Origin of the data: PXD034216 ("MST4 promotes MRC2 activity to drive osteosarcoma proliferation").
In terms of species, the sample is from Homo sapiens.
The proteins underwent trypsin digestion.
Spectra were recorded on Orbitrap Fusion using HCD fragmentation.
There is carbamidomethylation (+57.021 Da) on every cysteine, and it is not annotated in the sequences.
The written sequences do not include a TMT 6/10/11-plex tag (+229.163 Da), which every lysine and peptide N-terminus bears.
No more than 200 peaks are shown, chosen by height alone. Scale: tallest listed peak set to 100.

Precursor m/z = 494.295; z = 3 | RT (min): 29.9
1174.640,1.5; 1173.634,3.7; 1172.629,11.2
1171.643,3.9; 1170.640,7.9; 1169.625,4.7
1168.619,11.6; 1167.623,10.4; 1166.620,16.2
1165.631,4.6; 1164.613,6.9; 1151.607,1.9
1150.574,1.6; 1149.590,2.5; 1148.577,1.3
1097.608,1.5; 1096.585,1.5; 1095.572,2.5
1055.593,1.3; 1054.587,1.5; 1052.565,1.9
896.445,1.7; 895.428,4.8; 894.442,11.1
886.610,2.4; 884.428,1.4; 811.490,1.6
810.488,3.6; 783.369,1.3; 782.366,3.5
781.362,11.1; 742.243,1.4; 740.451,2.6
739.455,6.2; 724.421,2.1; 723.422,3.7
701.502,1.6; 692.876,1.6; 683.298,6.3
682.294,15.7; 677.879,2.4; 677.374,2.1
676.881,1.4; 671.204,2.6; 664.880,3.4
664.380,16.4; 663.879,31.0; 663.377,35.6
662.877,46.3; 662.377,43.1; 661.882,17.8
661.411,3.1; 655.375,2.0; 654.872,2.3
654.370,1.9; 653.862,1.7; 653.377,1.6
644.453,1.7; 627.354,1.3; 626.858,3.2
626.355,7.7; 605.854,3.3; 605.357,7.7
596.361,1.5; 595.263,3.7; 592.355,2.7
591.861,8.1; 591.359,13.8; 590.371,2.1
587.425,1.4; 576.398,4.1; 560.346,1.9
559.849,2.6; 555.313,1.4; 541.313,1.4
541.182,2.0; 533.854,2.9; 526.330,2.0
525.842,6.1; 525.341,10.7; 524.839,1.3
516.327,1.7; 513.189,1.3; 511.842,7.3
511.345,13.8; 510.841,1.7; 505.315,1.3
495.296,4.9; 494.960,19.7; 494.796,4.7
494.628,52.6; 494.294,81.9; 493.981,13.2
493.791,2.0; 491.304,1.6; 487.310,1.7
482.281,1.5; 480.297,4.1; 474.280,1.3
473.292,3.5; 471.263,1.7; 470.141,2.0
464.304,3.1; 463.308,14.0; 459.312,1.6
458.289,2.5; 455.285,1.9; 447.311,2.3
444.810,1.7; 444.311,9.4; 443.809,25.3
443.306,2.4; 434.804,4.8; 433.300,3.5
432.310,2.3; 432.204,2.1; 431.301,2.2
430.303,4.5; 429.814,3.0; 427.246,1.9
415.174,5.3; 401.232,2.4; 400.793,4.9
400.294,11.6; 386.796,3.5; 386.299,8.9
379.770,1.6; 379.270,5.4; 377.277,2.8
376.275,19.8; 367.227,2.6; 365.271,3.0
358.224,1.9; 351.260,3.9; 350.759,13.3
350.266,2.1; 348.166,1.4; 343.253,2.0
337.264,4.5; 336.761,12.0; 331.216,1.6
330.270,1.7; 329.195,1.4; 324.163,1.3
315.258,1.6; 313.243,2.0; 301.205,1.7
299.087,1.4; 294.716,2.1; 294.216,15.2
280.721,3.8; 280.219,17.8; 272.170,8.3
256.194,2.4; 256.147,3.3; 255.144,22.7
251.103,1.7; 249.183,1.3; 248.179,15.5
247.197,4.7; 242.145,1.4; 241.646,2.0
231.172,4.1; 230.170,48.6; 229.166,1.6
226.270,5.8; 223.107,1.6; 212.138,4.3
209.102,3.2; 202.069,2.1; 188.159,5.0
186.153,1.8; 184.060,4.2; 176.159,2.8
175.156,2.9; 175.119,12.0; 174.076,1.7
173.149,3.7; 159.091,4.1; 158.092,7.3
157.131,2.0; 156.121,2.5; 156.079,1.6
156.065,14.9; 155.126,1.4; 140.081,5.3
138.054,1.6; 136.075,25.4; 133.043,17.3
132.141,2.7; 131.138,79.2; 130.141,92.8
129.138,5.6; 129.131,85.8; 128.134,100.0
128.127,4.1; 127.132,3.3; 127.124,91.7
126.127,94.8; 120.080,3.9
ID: KLVSYCPR [high, 99%]
Modifications: only the fixed ones
Chemical formula: C61[13C]8H115N15[15N]2O16S
Calculated mass: 1479.8638 Da
Backbone bonds with an ion: 7 of 7
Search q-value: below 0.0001
Protein match: Vitamin K-dependent gamma-carboxylase (GGCX, P38435)
Protein's organism: Homo sapiens
Peak annotations:
reporter ion: 126.127
reporter ion: 127.124
reporter ion: 127.132
reporter ion: 128.127
reporter ion: 128.134
reporter ion: 129.131
reporter ion: 129.138
reporter ion: 130.141
reporter ion: 131.138
reporter ion isotope: 132.141
immonium C(cam): 133.043
immonium Y: 136.075
y1-NH3: 158.092
y1: 175.119
whole tag: 230.170
whole tag isotope: 231.172
y2-NH3: 255.144
y2-NH3 isotope: 256.147
y2: 272.170
b1++: 294.216
b1++ isotope: 294.716
b2++: 350.759
b2++ isotope: 351.260
b3++: 400.294
b3++ isotope: 400.793
y3-NH3: 415.174
y3: 432.204
b4-H2O++: 434.804
b4++: 443.809
b4++ isotope: 444.311
b4++ 2nd isotope: 444.810
precursor+++: 494.294
precursor+++ isotope: 494.628
precursor+++ 2nd isotope: 494.960
precursor+++ 3rd isotope: 495.296
b5-H2O++: 516.327
b5++: 525.341
b5++ isotope: 525.842
b1: 587.425
y4: 595.263
b6++: 605.357
b6++ isotope: 605.854
y5: 682.294
y5 isotope: 683.298
y6: 781.362
y6 isotope: 782.366
y6 2nd isotope: 783.369
b4: 886.610
y7: 894.442